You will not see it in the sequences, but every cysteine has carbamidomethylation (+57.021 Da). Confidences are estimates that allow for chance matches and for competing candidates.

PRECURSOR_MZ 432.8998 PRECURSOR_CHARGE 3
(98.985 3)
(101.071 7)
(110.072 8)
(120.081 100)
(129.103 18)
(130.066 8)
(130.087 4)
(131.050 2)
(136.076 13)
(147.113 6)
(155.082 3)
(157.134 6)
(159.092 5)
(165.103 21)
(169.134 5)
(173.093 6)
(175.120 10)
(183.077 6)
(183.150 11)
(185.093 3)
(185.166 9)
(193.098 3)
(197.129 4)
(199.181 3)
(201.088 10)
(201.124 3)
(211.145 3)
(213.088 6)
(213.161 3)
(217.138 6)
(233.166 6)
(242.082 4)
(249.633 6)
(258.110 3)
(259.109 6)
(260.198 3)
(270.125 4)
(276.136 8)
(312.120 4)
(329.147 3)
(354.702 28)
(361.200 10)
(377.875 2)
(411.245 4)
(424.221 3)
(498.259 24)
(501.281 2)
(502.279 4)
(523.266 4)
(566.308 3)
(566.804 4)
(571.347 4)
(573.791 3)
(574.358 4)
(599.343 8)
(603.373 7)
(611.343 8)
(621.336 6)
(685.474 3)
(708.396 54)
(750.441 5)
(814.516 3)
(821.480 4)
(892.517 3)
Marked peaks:
  175.12 y_1 +R
  361.20 y_2 +W
  498.26 y_3 +H
  249.63 y_3^2+
  611.34 y_4 +I
  708.40 y_5 +P
  354.70 y_5^2+
  821.48 y_6 +L
  411.25 y_6^2+
  892.52 y_7 +A
  276.14 b_2 +FQ
  502.28 y_8-18^2+
  566.31 y_9-18^2+
  566.80 y_9-17^2+
  259.11 b_2-17
  173.09 internal EA-28
  183.08 internal EA-18
  183.15 internal LP-28
  201.09 internal EA
  211.15 internal LP
  258.11 internal QE
  329.15 internal QEA
  101.07 immonium Q
  110.07 immonium H
  120.08 immonium F
  159.09 immonium W
Sequence: FQEALPIHWR, 99%
PTMs: none
Formula: C62H89N17O14
Theoretical neutral mass: 1295.6775 Da
Explained intensity: 63%
Bond coverage: 8 of 9
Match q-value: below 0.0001
Stretches of unproven order: F1-Q2

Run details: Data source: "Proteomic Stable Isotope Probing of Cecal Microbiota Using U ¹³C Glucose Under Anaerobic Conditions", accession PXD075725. Conditions of this sample: organism: mouse cecal microbiota; treatment: 100% U-13C glucose labelling; medium: deoxygenated M9 medium with 0.3 g/L sodium thioglycolate; setting: anaerobic incubation. The enzyme used for digestion was trypsin. The mass spectrometer used was Orbitrap Fusion Lumos, with HCD as the fragmentation method.